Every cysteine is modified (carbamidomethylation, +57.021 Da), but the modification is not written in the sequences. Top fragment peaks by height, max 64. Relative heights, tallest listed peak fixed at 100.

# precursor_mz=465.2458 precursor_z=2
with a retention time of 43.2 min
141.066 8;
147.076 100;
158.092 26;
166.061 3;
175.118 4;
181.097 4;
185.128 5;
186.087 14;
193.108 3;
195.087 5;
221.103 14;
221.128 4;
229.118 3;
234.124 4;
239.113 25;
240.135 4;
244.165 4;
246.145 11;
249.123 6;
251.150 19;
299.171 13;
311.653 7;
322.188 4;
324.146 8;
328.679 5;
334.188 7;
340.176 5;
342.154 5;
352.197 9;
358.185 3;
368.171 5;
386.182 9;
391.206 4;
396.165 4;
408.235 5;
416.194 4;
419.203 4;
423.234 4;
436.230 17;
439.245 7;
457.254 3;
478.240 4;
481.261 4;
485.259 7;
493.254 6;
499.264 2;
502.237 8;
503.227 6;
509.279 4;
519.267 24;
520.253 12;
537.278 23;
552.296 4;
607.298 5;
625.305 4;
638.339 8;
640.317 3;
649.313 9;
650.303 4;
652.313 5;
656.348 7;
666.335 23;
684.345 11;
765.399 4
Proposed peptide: NAIHTFVQ
Probability correct: 0.99
Monoisotopic mass: 928.4767 Da
Error: +0.4 ppm
Matched intensity: 71%
Cleavages seen: 6 of 7
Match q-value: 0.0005
Observed mass: 928.477 Da
Cleavage: one end was not made by the enzyme
Order not fixed by the main ion series: N1-A2
Peak identities: 147.076 y1, 246.145 y2, 186.087 b2, 299.171 b3, 436.230 b4, 537.278 b5, 684.345 b6, 229.118 y2-NH3, 419.203 b4-NH3, 519.267 b5-H2O, 520.253 b5-NH3, 666.335 b6-H2O, 765.399 b7-H2O, 158.092 a2, 408.235 a4, 509.279 a5, 656.348 a6, 185.128 int. AI, 221.103 int. HT-H2O, 221.128 int. TF-CO, 239.113 int. HT, 249.123 int. TF, 251.150 int. IH, 322.188 int. AIH, 334.188 int. IHT-H2O, 352.197 int. IHT, 368.171 int. HTF-H2O, 386.182 int. HTF, 423.234 int. AIHT, 499.264 int. IHTF

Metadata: The sample was taken from Homo sapiens. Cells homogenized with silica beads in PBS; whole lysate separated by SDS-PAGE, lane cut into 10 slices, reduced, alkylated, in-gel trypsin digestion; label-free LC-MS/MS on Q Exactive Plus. Peptides were generated by digestion with trypsin. The method of fragmentation was HCD.